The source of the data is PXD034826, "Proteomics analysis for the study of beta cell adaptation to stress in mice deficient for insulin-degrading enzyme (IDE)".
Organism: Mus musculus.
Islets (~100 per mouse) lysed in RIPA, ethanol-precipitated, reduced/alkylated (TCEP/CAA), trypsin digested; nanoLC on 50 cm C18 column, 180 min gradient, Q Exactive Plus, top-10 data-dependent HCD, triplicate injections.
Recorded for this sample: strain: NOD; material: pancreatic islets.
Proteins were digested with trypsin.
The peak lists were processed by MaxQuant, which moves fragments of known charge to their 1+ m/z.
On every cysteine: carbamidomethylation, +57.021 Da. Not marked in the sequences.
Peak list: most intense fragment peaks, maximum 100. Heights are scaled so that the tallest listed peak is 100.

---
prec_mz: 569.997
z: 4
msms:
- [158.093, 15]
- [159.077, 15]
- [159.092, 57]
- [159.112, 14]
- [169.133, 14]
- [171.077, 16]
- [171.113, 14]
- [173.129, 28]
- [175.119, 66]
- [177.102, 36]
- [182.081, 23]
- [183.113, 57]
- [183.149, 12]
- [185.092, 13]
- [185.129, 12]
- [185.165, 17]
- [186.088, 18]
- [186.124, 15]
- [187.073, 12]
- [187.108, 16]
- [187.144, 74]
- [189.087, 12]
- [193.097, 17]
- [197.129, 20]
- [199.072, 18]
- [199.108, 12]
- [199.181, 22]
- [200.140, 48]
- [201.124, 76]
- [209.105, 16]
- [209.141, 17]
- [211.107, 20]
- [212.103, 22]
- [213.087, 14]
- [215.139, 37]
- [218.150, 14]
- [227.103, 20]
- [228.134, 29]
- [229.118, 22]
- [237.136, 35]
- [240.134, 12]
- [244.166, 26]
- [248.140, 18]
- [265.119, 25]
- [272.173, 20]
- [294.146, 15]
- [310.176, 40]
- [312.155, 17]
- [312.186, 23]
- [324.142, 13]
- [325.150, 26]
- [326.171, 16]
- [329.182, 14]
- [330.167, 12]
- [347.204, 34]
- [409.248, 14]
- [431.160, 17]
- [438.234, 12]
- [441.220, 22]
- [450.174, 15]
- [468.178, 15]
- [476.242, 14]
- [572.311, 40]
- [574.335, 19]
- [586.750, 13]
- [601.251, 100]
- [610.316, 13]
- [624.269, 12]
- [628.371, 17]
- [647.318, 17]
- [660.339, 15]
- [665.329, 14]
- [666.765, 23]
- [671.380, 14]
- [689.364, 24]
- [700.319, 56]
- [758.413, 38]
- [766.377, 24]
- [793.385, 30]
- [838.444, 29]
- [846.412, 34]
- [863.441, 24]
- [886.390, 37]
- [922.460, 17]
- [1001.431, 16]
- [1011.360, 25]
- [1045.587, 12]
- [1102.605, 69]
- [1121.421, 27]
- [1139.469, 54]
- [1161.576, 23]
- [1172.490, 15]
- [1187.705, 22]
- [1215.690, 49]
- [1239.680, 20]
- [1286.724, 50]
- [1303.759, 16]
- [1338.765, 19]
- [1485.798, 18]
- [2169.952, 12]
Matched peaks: 158.09 = y1-NH3 | 159.09 = imm W | 175.12 = y1 | 201.12 = a2 | 211.11 = b2-H2O | 229.12 = b2 | 312.16 = b3-H2O | 329.18 = TIN internal | 330.17 = b3 | 441.22 = y3 | 586.75 = y9²⁺ | 601.25 = y4 | 610.32 = b6-H2O | 666.77 = y10²⁺ | 700.32 = y5 | 1001.43 = y7 | 1172.49 = y9
Interpretation: EVTINADTTCGNDWVCEHR (confidence 0.99)
Modified residues: only the fixed ones | Molecular formula: C92H141N29O35S2 | Backbone bonds with an ion: 9 of 18 | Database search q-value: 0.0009 | Observed mass: 2275.959 Da